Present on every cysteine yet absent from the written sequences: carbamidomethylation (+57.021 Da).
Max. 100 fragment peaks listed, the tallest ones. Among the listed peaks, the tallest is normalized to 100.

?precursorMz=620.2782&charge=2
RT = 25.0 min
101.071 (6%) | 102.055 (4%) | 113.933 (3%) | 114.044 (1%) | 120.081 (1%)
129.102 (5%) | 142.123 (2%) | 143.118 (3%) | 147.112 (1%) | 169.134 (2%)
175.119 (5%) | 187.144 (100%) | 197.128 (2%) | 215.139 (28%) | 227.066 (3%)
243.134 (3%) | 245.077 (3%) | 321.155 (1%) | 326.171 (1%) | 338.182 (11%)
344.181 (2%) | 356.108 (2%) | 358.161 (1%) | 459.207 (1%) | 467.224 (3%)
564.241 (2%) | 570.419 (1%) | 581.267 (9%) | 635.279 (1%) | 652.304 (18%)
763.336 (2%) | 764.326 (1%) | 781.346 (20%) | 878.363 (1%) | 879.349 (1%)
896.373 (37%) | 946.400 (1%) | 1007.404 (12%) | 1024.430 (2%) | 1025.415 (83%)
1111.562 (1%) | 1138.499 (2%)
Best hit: TLEDQ[Deamidated]ANEYR - confident, 99%
Formula: C51H78N14O22 | Theoretical neutral mass: 1238.5415 Da | Mass error: +0.3 ppm | Share of listed intensity explained: 92% | Bonds covered: 9 of 9 | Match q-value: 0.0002 | Source protein: Myosin-6 (MYH6, P13533) | Precursor neutral mass: 1238.542 Da
Peak annotations: y1 (175.119); y2 (338.182); y3 (467.224); y4 (581.267); y5 (652.304); y6 (781.346); y7 (896.373); y8 (1025.415); y9 (1138.499); b2 (215.139); b3 (344.181); b4 (459.207); y2-17 (321.155); y4-17 (564.241); y5-17 (635.279); y6-18 (763.336); y6-17 (764.326); y7-18 (878.363); y7-17 (879.349); y8-18 (1007.404); b2-18 (197.128); b3-18 (326.171); a2 (187.144); int ED-18 (227.066); int LE (243.134); int ED (245.077); int LED (358.161); imm E (102.055)

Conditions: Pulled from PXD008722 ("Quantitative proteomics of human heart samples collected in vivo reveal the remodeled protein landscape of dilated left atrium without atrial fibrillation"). Sample species: Homo sapiens. Conditions of this sample: material: right atrium biopsy; clinical group: mitral valve regurgitation; fraction: 7. The proteins underwent trypsin digestion. Fragment spectra were generated by HCD and measured on Q Exactive.